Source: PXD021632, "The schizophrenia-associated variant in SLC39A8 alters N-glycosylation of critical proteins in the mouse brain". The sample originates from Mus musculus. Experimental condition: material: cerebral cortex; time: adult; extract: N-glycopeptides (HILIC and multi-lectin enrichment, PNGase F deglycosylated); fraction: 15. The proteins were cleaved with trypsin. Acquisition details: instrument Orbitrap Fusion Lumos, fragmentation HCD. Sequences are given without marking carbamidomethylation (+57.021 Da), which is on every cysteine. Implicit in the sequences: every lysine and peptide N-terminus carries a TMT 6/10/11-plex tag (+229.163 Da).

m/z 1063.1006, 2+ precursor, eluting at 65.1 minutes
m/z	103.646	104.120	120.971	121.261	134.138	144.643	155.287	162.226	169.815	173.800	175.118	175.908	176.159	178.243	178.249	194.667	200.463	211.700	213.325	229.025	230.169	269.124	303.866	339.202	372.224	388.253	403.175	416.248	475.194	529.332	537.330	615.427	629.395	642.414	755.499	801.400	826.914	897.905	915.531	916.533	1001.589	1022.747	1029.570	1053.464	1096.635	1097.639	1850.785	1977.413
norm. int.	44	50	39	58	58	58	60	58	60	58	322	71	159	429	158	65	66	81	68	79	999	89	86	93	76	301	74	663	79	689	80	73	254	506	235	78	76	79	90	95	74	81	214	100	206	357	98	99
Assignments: y_1+ at 175.118, y_5+ at 629.395, y_10+ at 1096.635, b_1+ at 416.248, b_2+ at 529.332, b_3+ at 642.414, b_4+ at 755.499, b_5+ at 915.531, b_6+ at 1029.570, a_1+ at 388.253, a_6+ at 1001.589, int(NPG) at 269.124, int(PGLA) at 339.202, whole tag at 230.169, b_5+ isotope at 916.533
Best hit: WLLLCNPGLAEIIVER
Confidence in the match: 99%
Intensity explained: 61% | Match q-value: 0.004 | Protein: Glycogen phosphorylase, brain form (Pygb, Q8CI94) | Protein positions: 492-507 | Order not shown by the fragments: P7-E11, I12-E15